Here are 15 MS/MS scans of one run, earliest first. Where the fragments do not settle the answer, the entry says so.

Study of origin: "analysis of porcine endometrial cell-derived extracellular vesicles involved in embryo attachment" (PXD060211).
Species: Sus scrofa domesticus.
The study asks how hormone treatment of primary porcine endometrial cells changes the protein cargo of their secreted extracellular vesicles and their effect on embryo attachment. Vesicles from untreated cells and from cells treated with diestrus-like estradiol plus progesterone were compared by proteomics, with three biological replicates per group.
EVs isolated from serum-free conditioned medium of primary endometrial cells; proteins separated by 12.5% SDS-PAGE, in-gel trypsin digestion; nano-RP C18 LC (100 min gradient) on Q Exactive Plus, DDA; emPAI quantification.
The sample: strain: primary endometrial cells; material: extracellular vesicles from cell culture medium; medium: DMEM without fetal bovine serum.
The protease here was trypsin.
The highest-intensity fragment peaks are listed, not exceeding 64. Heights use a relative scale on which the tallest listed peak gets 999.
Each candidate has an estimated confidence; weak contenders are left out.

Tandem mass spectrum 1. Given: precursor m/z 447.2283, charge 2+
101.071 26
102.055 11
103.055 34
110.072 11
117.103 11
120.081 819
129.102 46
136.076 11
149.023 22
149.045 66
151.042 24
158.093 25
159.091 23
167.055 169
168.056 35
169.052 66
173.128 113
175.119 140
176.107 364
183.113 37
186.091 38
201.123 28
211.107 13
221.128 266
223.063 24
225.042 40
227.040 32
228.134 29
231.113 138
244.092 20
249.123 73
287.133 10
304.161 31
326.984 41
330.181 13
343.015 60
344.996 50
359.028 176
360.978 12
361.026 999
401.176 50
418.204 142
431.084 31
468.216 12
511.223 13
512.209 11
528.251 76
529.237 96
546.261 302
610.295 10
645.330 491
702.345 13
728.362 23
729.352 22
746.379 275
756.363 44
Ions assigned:
- 175.12: y1
- 304.16: y2
- 418.20: y3
- 546.26: y4
- 645.33: y5
- 746.38: y6
- 249.12: b2
- 158.09: y1-NH3
- 287.13: y2-NH3
- 401.18: y3-NH3
- 528.25: y4-H2O
- 529.24: y4-NH3
- 728.36: y6-H2O
- 729.35: y6-NH3
- 231.11: b2-H2O
- 330.18: b3-H2O
- 221.13: a2
- 173.13: internal-TV-CO
- 183.11: internal-TV-H2O
- 201.12: internal-TV
- 228.13: internal-VQ
- 244.09: internal-NE
- 101.07: immonium Q
- 102.06: immonium E
- 120.08: immonium F
Plausible peptides:
#1 FTVQNER (99%)
Modifications: none

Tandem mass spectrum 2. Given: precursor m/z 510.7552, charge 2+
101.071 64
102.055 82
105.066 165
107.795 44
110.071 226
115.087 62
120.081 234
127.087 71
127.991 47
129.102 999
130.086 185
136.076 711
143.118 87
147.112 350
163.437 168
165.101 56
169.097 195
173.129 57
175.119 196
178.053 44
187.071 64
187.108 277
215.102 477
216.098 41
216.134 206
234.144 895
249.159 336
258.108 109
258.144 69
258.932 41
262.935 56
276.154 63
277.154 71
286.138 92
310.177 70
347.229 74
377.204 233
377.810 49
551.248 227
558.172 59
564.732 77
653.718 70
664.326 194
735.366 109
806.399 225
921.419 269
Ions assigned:
- 147.11: y1
- 276.15: y2
- 377.20: y3
- 551.25: y4
- 664.33: y5
- 735.37: y6
- 806.40: y7
- 921.42: y8
- 215.10: b2
- 286.14: b3
- 129.10: y1-H2O
- 130.09: y1-NH3
- 187.11: a2
- 258.14: a3
- 258.11: internal-DAA
- 102.06: immonium E
Plausible peptides:
#1 VDAALC[+71.0371]TEK (90%)

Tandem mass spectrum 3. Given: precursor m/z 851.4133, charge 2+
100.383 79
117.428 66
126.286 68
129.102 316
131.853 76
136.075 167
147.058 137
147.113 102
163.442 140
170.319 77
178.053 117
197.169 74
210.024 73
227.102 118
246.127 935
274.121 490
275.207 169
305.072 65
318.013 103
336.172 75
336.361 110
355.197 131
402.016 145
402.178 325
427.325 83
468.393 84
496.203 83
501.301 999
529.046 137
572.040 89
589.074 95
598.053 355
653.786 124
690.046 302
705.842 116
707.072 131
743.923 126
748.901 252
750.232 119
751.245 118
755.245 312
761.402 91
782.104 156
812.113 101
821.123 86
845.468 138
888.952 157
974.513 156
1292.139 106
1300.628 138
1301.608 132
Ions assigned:
- 147.11: y1
- 275.21: y2
- 501.30: y4
- 845.47: y8
- 974.51: y9
- 1300.63: y11
- 274.12: b2
- 402.18: b3
- 129.10: y1-H2O
- 705.84: y12-H2O²⁺
- 147.06: a1
- 246.13: a2
- 227.10: internal-PE
- 355.20: internal-PEK
- 136.08: immonium Y
Plausible peptides:
#1 C[+71.0371]VQYYEGSTVPEKK (90%)

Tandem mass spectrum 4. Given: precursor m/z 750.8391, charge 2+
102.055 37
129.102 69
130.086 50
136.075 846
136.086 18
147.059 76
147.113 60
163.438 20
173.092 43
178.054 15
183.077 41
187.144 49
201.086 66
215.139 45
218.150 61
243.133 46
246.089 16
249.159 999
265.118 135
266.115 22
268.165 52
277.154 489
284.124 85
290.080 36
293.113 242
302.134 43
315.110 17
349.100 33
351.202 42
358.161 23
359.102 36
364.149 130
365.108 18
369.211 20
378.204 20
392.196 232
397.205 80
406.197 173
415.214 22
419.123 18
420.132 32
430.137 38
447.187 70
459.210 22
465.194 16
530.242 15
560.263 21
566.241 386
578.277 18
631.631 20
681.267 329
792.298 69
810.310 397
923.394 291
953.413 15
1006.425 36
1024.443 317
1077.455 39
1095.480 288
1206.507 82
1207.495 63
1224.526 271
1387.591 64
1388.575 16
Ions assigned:
- 147.11: y1
- 218.15: y2
- 392.20: y3
- 566.24: y4
- 681.27: y5
- 810.31: y6
- 923.39: y7
- 1024.44: y8
- 1095.48: y9
- 1224.53: y10
- 1387.59: y11
- 277.15: b2
- 406.20: b3
- 578.28: b5
- 129.10: y1-H2O
- 130.09: y1-NH3
- 792.30: y6-H2O
- 1006.43: y8-H2O
- 1206.51: y10-H2O
- 1207.50: y10-NH3
- 249.16: a2
- 378.20: a3
- 173.09: internal-AT
- 183.08: internal-EA-H2O
- 187.14: internal-TL-CO
- 201.09: internal-EA
- 215.14: internal-TL
- 243.13: internal-LE
- 246.09: internal-C[+71.0371]A
- 265.12: internal-YE-CO
- 284.12: internal-EAT-H2O
- 290.08: internal-DC[+71.0371]
- 293.11: internal-YE
- 302.13: internal-EAT
- 349.10: internal-C[+71.0371]C[+71.0371]
- 358.16: internal-LED
- 364.15: internal-YEA
- 419.12: internal-EDC[+71.0371]
- 459.21: internal-TLED
- 465.19: internal-YEAT
- 102.06: immonium E
- 136.08: immonium Y
Plausible peptides:
#1 IYEATLEDC[+71.0371]C[+71.0371]AK (45%)
#2 LYEATLEDC[+71.0371]C[+71.0371]AK (45%)

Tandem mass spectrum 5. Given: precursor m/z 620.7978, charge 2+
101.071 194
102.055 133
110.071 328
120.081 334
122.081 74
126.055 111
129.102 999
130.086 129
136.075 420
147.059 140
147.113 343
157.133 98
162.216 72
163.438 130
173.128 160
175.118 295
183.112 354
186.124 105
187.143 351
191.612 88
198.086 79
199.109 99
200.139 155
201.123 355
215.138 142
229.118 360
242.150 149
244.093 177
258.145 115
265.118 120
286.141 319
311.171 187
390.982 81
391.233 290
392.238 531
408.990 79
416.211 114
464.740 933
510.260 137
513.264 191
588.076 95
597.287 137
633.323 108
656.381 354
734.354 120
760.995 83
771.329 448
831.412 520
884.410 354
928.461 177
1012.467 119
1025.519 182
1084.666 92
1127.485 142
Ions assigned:
- 147.11: y1
- 510.26: y4
- 597.29: y5
- 771.33: y6
- 884.41: y7
- 1012.47: y9
- 1127.49: y10
- 229.12: b2
- 286.14: b3
- 129.10: y1-H2O
- 130.09: y1-NH3
- 201.12: a2
- 258.15: a3
- 242.15: internal-GAL
- 244.09: internal-DGA
- 102.06: immonium E
- 136.08: immonium Y
Plausible peptides:
#1 LDGALC[+71.0371]SYAEK (90%)

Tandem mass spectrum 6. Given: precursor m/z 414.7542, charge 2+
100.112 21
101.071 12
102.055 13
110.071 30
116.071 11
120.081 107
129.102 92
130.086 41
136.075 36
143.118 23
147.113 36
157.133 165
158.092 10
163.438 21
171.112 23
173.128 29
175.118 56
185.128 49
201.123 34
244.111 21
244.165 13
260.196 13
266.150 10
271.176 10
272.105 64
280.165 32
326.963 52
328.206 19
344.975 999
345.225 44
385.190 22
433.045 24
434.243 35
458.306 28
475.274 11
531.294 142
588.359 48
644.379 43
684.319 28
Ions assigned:
- 147.11: y1
- 260.20: y2
- 434.24: y3
- 531.29: y4
- 266.15: y4²⁺
- 644.38: y5
- 185.13: b2
- 129.10: y1-H2O
- 130.09: y1-NH3
- 157.13: a2
- 385.19: internal-IPC[+71.0371]
Plausible peptides:
#1 AIIPC[+71.0371]IK (45%)
#2 AILPC[+71.0371]IK (45%)

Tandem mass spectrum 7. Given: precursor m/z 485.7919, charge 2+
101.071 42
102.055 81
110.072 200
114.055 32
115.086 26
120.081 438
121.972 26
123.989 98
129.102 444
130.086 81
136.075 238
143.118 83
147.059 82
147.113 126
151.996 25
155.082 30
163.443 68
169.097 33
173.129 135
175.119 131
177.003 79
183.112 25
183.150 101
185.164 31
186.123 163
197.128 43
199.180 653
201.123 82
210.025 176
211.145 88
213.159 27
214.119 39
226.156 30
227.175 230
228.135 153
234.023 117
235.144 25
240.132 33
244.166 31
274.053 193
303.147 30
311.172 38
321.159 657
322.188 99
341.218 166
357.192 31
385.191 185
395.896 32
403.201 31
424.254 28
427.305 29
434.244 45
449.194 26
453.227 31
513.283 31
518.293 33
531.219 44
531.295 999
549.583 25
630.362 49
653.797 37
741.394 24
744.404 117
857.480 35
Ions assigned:
- 147.11: y1
- 321.16: y2
- 434.24: y3
- 531.30: y4
- 630.36: y5
- 744.40: y6
- 227.18: b2
- 341.22: b3
- 129.10: y1-H2O
- 130.09: y1-NH3
- 303.15: y2-H2O
- 513.28: y4-H2O
- 199.18: a2
- 183.15: internal-PL-CO
- 186.12: internal-NV-CO
- 197.13: internal-VP
- 211.15: internal-PL
- 214.12: internal-NV
- 228.14: internal-LN
- 311.17: internal-NVP
- 385.19: internal-PLC[+71.0371]
- 424.25: internal-LNVP
Plausible peptides:
#1 ILNVPLC[+71.0371]K (90%)

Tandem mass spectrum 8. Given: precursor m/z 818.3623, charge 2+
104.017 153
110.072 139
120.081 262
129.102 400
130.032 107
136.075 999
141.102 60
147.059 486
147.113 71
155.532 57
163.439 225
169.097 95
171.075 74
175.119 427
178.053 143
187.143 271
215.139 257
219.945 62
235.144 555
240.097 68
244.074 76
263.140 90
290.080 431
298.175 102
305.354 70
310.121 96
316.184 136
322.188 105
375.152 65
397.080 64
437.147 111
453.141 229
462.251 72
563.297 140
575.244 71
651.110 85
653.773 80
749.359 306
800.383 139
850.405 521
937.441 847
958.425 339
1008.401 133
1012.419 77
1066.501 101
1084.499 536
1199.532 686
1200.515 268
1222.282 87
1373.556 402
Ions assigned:
- 175.12: y1
- 462.25: y3
- 563.30: y4
- 749.36: y6
- 850.41: y7
- 937.44: y8
- 1084.50: y9
- 1199.53: y10
- 263.14: b2
- 1066.50: y9-H2O
- 235.14: a2
- 290.08: internal-C[+71.0371]D
- 375.15: internal-STGE
- 437.15: internal-C[+71.0371]DF
- 453.14: internal-YC[+71.0371]D
- 120.08: immonium F
- 136.08: immonium Y
Plausible peptides:
#1 VYC[+71.0371]DFSTGETC[+71.0371]IR (90%)

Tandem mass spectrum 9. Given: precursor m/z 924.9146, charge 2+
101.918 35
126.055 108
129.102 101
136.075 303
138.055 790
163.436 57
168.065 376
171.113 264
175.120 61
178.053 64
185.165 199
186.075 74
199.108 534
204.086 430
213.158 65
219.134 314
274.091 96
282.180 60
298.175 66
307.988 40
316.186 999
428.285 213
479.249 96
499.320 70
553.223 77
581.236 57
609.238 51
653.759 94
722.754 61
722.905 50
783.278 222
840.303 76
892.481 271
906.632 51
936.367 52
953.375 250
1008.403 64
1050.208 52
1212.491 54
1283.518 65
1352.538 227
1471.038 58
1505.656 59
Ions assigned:
- 219.13: y2
- 316.19: y3
- 479.25: y4
- 609.24: b5
- 783.28: b6
- 840.30: b7
- 953.38: b8
- 1212.49: b11
- 298.18: y3-H2O
- 936.37: b8-NH3
- 1352.54: b13-H2O
- 136.08: immonium Y
Plausible peptides:
#1 DQNNHC[+71.0371]GISTAASYPTV (90%)

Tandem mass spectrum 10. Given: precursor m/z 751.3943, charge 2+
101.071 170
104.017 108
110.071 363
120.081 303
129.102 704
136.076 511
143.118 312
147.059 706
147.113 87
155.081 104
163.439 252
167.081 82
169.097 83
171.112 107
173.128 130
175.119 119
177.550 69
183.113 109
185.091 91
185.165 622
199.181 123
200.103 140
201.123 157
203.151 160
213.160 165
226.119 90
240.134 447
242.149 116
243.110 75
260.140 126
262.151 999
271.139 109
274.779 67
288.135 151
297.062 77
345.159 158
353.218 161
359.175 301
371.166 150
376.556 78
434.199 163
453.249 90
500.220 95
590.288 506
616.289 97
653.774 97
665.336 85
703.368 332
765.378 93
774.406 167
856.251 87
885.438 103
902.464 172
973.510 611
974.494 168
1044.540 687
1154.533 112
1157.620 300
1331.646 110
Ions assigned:
- 175.12: y1
- 262.15: y2
- 434.20: y4
- 590.29: y6
- 703.37: y7
- 774.41: y8
- 902.46: y9
- 973.51: y10
- 1044.54: y11
- 1157.62: y12
- 171.11: b2
- 345.16: b3
- 885.44: y9-NH3
- 143.12: a2
- 242.15: internal-AIG
- 271.14: internal-AAQ
- 359.18: internal-C[+71.0371]LA
- 101.07: immonium Q
Plausible peptides:
#1 AVC[+71.0371]LAAQAIGVGDSR (90%)

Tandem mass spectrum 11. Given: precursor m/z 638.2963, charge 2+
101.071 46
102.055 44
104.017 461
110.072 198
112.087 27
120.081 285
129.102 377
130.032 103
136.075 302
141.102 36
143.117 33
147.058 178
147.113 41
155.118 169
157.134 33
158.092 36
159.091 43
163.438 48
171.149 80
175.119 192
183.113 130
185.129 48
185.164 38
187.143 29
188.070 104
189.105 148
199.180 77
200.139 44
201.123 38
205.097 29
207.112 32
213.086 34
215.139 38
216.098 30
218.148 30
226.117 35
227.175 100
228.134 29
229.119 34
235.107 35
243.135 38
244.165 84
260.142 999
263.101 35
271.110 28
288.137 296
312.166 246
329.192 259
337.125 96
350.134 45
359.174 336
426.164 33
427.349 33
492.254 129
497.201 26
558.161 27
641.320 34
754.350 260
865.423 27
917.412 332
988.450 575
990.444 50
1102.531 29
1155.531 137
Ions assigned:
- 175.12: y1
- 329.19: y3
- 492.25: y4
- 754.35: y6
- 917.41: y7
- 988.45: y8
- 288.14: b2
- 359.17: b3
- 158.09: y1-NH3
- 312.17: y3-NH3
- 147.06: a1
- 260.14: a2
- 157.13: internal-LA-CO
- 185.13: internal-LA
- 207.11: internal-AY-CO
- 235.11: internal-AY
- 263.10: internal-DF
- 350.13: internal-AYD
- 426.16: internal-YDF
- 497.20: internal-AYDF
- 112.09: immonium R-NH3
- 120.08: immonium F
- 136.08: immonium Y
Plausible peptides:
#1 C[+71.0371]LAYDFYPGR (90%)

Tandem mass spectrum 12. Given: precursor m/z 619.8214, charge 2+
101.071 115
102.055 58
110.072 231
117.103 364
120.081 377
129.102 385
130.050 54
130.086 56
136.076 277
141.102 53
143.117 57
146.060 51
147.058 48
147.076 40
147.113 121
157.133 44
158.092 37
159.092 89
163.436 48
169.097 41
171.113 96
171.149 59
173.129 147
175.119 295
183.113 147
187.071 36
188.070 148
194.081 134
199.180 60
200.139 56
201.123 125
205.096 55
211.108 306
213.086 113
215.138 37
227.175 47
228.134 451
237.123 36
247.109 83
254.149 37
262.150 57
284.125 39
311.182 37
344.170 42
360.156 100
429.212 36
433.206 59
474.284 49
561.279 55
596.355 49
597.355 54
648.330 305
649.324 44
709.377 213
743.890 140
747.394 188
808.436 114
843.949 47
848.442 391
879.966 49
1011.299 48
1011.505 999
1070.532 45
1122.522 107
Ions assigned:
- 175.12: y1
- 474.28: y3
- 648.33: y4
- 747.39: y5
- 848.44: y6
- 1011.51: y7
- 228.13: b2
- 158.09: y1-NH3
- 344.17: y2-NH3
- 561.28: y8-H2O²⁺
- 211.11: b2-NH3
- 200.14: a2
- 173.13: internal-TV-CO
- 183.11: internal-TV-H2O
- 201.12: internal-TV
- 101.07: immonium Q
- 136.08: immonium Y
- 159.09: immonium W
Plausible peptides:
#1 VQYTVC[+71.0371]IWR (90%)

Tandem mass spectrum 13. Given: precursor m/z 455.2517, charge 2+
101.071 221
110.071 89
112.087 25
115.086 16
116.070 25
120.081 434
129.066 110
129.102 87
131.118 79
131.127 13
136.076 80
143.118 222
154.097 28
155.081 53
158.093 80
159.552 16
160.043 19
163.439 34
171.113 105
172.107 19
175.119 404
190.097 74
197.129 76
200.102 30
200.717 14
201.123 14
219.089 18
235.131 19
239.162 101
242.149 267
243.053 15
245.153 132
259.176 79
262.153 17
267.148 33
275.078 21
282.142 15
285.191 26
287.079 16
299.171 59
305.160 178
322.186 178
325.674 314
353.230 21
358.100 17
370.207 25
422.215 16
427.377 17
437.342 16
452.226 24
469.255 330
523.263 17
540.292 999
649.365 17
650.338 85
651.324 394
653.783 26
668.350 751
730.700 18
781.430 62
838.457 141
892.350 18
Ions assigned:
- 175.12: y1
- 322.19: y2
- 469.26: y3
- 540.29: y4
- 668.35: y5
- 781.43: y6
- 838.46: y7
- 129.07: b2
- 242.15: b3
- 370.21: b4
- 158.09: y1-NH3
- 305.16: y2-NH3
- 452.23: y3-NH3
- 523.26: y4-NH3
- 651.32: y5-NH3
- 101.07: a2
- 143.12: internal-GL-CO
- 171.11: internal-GL
- 172.11: internal-QA-CO
- 200.10: internal-QA
- 299.17: internal-GLQ
- 112.09: immonium R-NH3
- 120.08: immonium F
Plausible peptides:
#1 AGLQAFFR (99%)
Modifications: none

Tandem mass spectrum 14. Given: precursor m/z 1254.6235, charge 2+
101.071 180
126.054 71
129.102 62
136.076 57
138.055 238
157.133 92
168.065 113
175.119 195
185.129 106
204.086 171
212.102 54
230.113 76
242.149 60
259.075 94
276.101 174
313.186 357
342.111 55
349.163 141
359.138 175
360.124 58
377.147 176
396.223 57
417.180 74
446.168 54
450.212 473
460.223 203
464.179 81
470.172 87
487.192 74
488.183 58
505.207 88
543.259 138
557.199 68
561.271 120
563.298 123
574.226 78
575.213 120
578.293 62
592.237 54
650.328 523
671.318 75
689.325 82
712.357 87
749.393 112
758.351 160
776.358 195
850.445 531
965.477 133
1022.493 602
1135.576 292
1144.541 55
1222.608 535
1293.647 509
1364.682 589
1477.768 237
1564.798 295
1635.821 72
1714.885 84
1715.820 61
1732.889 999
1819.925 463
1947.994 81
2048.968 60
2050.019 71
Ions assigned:
- 175.12: y1
- 349.16: y2
- 450.21: y3
- 563.30: y4
- 650.33: y5
- 749.39: y6
- 850.45: y7
- 965.48: y8
- 1022.49: y9
- 1135.58: y10
- 1222.61: y11
- 1293.65: y12
- 1364.68: y13
- 1477.77: y14
- 1564.80: y15
- 1635.82: y16
- 1732.89: y17
- 1819.93: y18
- 1947.99: y19
- 185.13: b2
- 313.19: b3
- 460.22: b4
- 561.27: b5
- 689.33: b6
- 776.36: b7
- 1714.89: y17-H2O
- 396.22: b4-CH4SO
- 543.26: b5-H2O
- 671.32: b6-H2O
- 712.36: b7-CH4SO
- 758.35: b7-H2O
- 157.13: a2
- 212.10: internal-TQ-H2O
- 230.11: internal-TQ
- 242.15: internal-IQ
- 276.10: internal-QM[+15.9949]
- 359.14: internal-QM[+15.9949]T-H2O
- 377.15: internal-QM[+15.9949]T
- 464.18: internal-M[+15.9949]TQS
- 505.21: internal-QM[+15.9949]TQ
- 101.07: immonium Q
Plausible peptides:
#1 AIQM[+15.9949]TQSPASLAASLGDTVSITC[+71.0371]R (90%)

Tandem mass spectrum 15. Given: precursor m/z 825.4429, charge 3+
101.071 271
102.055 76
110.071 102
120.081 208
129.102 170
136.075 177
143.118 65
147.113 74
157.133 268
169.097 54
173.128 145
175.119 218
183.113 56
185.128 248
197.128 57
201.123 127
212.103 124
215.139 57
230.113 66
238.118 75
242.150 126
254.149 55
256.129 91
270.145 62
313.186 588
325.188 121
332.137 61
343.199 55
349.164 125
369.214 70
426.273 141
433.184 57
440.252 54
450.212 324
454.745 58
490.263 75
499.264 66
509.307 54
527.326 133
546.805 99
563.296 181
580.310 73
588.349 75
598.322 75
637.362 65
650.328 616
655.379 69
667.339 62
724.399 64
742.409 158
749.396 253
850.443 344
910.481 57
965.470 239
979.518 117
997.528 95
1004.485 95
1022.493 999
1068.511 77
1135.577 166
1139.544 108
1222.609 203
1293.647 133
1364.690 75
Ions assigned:
- 175.12: y1
- 349.16: y2
- 450.21: y3
- 563.30: y4
- 650.33: y5
- 749.40: y6
- 850.44: y7
- 965.47: y8
- 1022.49: y9
- 1135.58: y10
- 1222.61: y11
- 1293.65: y12
- 1364.69: y13
- 185.13: b2
- 313.19: b3
- 426.27: b4
- 655.38: b6
- 742.41: b7
- 997.53: b10
- 332.14: y2-NH3
- 433.18: y3-NH3
- 1004.49: y9-H2O
- 509.31: b5-H2O
- 637.36: b6-H2O
- 724.40: b7-H2O
- 979.52: b10-H2O
- 157.13: a2
- 169.10: internal-PA
- 173.13: internal-SL-CO
- 183.11: internal-SL-H2O
- 197.13: internal-LT-H2O
- 201.12: internal-SL
- 212.10: internal-TQ-H2O
- 215.14: internal-LT
- 230.11: internal-TQ
- 238.12: internal-SPA-H2O
- 242.15: internal-IQ
- 256.13: internal-SPA
- 325.19: internal-QLT-H2O
- 343.20: internal-QLT
- 369.21: internal-PASL
- 440.25: internal-PASLA
- 101.07: immonium Q
Plausible peptides:
#1 AIQLTQSPASLAASLGDTVSITC[+71.0371]R (90%)